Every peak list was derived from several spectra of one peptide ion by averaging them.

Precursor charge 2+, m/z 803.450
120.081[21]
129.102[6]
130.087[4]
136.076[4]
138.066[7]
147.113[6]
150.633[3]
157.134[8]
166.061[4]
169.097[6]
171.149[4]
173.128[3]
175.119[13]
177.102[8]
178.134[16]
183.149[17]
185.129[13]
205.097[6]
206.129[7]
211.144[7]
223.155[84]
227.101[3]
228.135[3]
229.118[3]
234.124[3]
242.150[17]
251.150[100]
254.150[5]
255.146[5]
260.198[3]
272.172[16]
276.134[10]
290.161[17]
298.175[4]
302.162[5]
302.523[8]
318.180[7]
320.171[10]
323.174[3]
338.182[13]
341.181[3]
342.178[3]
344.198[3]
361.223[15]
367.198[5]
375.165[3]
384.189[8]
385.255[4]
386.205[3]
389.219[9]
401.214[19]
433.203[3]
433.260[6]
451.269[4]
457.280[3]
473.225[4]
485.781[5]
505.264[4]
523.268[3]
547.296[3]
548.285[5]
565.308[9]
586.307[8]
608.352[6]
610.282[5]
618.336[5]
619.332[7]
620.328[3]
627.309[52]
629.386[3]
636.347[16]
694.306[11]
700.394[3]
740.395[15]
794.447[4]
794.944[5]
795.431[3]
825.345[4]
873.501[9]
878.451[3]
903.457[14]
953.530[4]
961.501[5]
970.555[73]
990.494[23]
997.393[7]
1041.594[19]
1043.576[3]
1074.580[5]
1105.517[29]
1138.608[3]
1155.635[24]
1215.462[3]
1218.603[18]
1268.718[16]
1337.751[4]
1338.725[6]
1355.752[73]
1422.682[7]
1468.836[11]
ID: HLSLNAPPFMLIPR (99%)
Chemical formula: C75H120N20O17S | Matched intensity: 56% | Residues whose order the peaks leave open: P8-F9, M10-L11
Fragment annotation: 175.119 is y1, 272.172 is y2, 385.255 is y3, 629.386 is y5, 873.501 is y7, 970.555 is y8, 485.781 is y8^2+, 1041.594 is y9, 1155.635 is y10, 1268.718 is y11, 1355.752 is y12, 1468.836 is y13, 251.150 is b2, 338.182 is b3, 451.269 is b4, 565.308 is b5, 636.347 is b6, 255.146 is y2-NH3, 953.530 is y8-NH3, 1138.608 is y10-NH3, 1337.751 is y12-H2O, 1338.725 is y12-NH3, 320.171 is b3-H2O, 433.260 is b4-H2O, 547.296 is b5-H2O, 548.285 is b5-NH3, 618.336 is b6-H2O, 223.155 is a2, 608.352 is a6, 794.447 is precursor-H2O^2+, 794.944 is precursor-NH3^2+, 169.097 is int. AP, 183.149 is int. IP-CO, 211.144 is int. IP, 228.135 is int. LN, 342.178 is int. PPF, 386.205 is int. SLNA, 473.225 is int. PPFM, 586.307 is int. PPFML, 120.081 is imm F

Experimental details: The origin of the sample is Escherichia coli. Fragmented by HCD.